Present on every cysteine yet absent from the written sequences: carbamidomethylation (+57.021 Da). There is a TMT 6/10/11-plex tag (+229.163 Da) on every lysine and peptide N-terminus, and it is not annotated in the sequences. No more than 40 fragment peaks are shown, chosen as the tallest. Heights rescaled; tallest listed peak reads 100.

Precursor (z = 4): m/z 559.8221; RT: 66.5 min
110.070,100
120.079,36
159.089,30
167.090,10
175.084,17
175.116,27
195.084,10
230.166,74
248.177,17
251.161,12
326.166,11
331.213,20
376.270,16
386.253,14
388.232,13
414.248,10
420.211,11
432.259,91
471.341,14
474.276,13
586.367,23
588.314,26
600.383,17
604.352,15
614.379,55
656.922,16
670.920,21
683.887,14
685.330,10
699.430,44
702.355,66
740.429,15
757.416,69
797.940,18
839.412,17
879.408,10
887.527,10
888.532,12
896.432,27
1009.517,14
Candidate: TTPLDLKLGHNNWLR
Conf.: 99%
Modified residues: only the fixed ones
Elemental formula: C96[13C]8H168N26[15N]2O26
Calculated monoisotopic mass: 2235.2894 Da
Precursor mass error: -13.4 ppm
Explained intensity: 81%
Bonds covered: 12 of 14
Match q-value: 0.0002
Protein: E3 ubiquitin-protein ligase UBR4 (Ubr4, A2AN08)
Position in protein: 4113-4127
Observed mass: 2235.259 Da
Marked peaks: immonium H = 110.070, immonium W = 159.089, internal-GH-CO = 167.090, y1 = 175.116, internal-GH = 195.084, whole tag = 230.166, internal-PLD = 326.166, b1 = 331.213, b2-H2O = 414.248, y6++ = 420.211, b2 = 432.259, internal-LK = 471.341, y3 = 474.276, internal-DLK = 586.367, y4 = 588.314, b7++ = 614.379, b8++ = 670.920, y9++ = 683.887, y5-NH3 = 685.330, b9++ = 699.430, y5 = 702.355, y10++ = 740.429, b5 = 757.416, y11++ = 797.940, y6 = 839.412, y7-NH3 = 879.408, y7 = 896.432, y8 = 1009.517

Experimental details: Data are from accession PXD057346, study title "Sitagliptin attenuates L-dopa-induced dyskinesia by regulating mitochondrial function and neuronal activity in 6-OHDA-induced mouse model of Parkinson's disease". The sample analysed here came from Mus musculus. Conditions of this sample: run type: fraction series; material: striatum; mixed conditions: vehicle + L-dopa and sitagliptin + L-dopa; fraction: fraction 05. Proteolysis was carried out with trypsin. Data were collected with HCD fragmentation on Orbitrap Exploris 240.